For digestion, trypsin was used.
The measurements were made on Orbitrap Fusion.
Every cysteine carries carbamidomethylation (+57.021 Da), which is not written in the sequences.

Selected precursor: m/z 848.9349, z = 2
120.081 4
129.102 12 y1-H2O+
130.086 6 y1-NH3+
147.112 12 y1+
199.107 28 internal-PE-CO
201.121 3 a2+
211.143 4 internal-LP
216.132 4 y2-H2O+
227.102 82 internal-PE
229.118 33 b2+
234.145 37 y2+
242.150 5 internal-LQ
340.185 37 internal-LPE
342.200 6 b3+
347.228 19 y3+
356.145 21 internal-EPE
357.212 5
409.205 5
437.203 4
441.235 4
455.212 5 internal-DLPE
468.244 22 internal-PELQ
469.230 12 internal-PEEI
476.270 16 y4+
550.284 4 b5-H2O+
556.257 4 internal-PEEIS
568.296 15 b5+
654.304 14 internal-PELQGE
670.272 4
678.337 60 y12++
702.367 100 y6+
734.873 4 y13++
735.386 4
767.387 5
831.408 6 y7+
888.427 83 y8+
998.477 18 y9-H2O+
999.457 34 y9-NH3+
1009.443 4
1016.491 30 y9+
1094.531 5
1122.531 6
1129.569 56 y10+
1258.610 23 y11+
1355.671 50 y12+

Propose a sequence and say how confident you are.
LDLPELQGEPEEISK 0.99

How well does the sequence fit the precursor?
Calc. m/z 848.9356, error -0.9 ppm.

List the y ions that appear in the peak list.
y1, y2, y3, y4, y6, y7, y8, y9, y10, y11, y12 and y13.

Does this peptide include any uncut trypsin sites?
None present.